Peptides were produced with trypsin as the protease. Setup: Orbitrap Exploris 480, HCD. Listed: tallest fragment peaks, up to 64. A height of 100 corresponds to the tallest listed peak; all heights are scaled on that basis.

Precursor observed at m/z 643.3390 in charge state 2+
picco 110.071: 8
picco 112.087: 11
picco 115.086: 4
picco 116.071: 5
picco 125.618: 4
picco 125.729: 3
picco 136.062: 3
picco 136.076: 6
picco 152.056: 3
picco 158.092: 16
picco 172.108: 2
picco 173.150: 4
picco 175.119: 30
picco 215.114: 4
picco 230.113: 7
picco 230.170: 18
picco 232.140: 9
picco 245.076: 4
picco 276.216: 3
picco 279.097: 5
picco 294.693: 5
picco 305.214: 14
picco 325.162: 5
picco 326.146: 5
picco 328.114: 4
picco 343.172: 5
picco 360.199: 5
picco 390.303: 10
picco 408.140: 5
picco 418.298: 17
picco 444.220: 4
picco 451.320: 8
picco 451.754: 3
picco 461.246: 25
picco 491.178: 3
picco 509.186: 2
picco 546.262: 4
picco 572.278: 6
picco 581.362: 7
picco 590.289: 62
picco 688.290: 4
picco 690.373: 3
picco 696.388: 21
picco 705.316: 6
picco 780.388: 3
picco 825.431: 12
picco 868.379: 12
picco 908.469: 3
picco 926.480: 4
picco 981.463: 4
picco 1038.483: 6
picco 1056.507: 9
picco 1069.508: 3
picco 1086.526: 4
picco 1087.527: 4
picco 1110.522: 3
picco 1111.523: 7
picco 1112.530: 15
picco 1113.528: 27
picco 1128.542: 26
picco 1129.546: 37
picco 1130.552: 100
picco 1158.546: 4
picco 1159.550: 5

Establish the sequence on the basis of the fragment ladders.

The precursor, m/z 643.3390 with charge state 2+, has neutral mass 1284.663 Da.

y fragments, read from the C-terminus, starting with one water and one proton (19.018):
y1 175.119: +156.101 = R
y2 232.140: +57.021 = G
y3 360.199: +128.059 = Q
y4 461.246: +101.047 = T
y5 590.289: +129.043 = E
y6 705.316: +115.027 = D
y7 868.379: +163.063 = Y
Step from the final y ion to the whole peptide (MH+): 417.29 = L/I with the terminal +304.21

b ladder (N-terminus first), start = proton (1.007):
b1 418.298: +417.291 = L/I with the terminal +304.21
b2 581.362: +163.064 = Y
b3 696.388: +115.026 = D
b4 825.431: +129.043 = E
b5 926.480: +101.049 = T
How far from the last b ion to MH+ minus water? 341.18 = a stretch of undetermined residues

It matches [TMTpro]-IYDETQGR, which is 1284.663 Da by calculation. These steps cannot tell L from I.

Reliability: near certain, 99%
Ions assigned:
y1: 175.119
y2: 232.140
y3: 360.199
y4: 461.246
y5: 590.289
y6: 705.316
y7: 868.379
b1: 418.298
b2: 581.362
b3: 696.388
b4: 825.431
b5: 926.480
y1-NH3: 158.092
y2-NH3: 215.114
y3-NH3: 343.172
y4-NH3: 444.220
y5-H2O: 572.278
y6-NH3: 688.290
b5-H2O: 908.469
a1: 390.303
int. YDE: 408.140
int. YDET: 509.186
immonium R-NH3: 112.087
immonium Y: 136.076
tag ion: 305.214